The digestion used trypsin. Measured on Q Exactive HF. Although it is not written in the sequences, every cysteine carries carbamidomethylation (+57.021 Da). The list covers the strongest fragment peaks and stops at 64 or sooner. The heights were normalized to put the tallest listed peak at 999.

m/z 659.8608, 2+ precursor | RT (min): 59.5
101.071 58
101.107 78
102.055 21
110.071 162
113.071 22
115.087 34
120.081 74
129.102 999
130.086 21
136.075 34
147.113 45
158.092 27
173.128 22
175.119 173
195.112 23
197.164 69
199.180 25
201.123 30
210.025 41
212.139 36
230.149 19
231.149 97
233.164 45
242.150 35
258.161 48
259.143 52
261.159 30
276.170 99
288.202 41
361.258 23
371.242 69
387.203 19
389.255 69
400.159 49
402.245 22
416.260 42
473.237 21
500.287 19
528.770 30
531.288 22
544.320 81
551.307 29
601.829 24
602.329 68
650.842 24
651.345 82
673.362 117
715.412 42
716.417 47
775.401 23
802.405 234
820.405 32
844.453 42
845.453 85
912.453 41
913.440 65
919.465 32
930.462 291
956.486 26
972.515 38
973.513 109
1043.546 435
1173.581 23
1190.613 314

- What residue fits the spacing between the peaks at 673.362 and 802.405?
  Peak-to-peak difference 129.043; matches glutamate (E), residue mass 129.043.

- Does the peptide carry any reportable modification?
  Negative.

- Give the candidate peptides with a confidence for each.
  {"KFLQEEQQLR": "99%"}

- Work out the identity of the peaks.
  175.119 y1+
288.202 y2+
416.260 y3+
544.320 y4+
673.362 y5+
802.405 y6+
930.462 y7+
1043.546 y8+
1190.613 y9+
276.170 b2+
389.255 b3+
775.401 b6+
158.092 y1-NH3+
912.453 y7-H2O+
913.440 y7-NH3+
1173.581 y9-NH3+
258.161 b2-H2O+
259.143 b2-NH3+
371.242 b3-H2O+
500.287 b4-NH3+
101.107 a1+
361.258 a3+
651.345 parent-NH3++
233.164 int FL-CO
242.150 int LQ
261.159 int FL
101.071 imm(Q)
102.055 imm(E)
120.081 imm(F)

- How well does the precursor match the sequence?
  The calculated value is m/z 659.8593, and the resulting error is +2.2 ppm.

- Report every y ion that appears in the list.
  y1, y2, y3, y4, y5, y6, y7, y8 and y9.